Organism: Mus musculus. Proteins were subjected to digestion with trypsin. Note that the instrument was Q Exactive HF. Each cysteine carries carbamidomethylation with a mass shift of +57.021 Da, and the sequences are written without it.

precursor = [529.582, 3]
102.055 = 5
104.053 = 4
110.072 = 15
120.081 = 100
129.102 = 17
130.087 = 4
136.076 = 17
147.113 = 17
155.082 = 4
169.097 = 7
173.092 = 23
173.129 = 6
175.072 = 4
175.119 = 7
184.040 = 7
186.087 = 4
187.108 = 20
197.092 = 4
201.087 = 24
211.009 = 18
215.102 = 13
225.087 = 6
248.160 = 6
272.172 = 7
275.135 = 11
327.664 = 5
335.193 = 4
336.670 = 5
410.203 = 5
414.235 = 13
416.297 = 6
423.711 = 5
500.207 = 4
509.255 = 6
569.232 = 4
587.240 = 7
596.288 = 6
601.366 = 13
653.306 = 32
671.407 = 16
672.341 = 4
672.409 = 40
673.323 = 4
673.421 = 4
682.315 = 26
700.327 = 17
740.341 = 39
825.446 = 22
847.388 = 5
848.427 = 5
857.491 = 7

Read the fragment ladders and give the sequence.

Precursor neutral mass is 1585.724 Da (m/z 529.582, charge state 3+).

The y series goes from the C-terminus, and its starting value is water plus a proton (19.018):
y1 147.113: +128.095 = K
y2 248.160: +101.047 = T
y3 335.193: +87.033 = S
y5 509.255: +174.062 = maybe S + S
y6 596.288: +87.033 = S
y7 653.306: +57.018 = G
y8 740.341: +87.035 = S
Between the last y ion and the whole peptide (MH+): 846.39 = a gap, left open

b series, read from the N-terminus, beginning at a proton (1.007):
b2 175.072: +174.065 = maybe S + S
b? 500.207: +325.135 = a gap, left open
b? 587.240: +87.033 = S
b? 700.327: +113.087 = L/I
b? 847.388: +147.061 = F

These steps get as far as [174.065 Da][325.135 Da]SLFSGS[174.062 Da]STK, leaving the gaps open. L stands for leucine or isoleucine, which have the same mass.

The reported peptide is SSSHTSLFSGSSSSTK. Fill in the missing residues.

SS accounts for the 174.065 gap (calc. 174.064).
SHT accounts for the 325.135 gap (calc. 325.139).
SS accounts for the 174.062 gap (calc. 174.064).
The whole peptide comes to 1585.722 Da, against 1585.724 measured.

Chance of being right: 0.99
Peak assignments:
- y1, 147.113
- y2, 248.160
- y3, 335.193
- y5, 509.255
- y6, 596.288
- y7, 653.306
- y8, 740.341
- b2, 175.072
- b5, 500.207
- b6, 587.240
- b7, 700.327
- b8, 847.388
- y1-H2O, 129.102
- y1-NH3, 130.087
- b6-H2O, 569.232
- b7-H2O, 682.315
- Imm-H, 110.072
- Imm-F, 120.081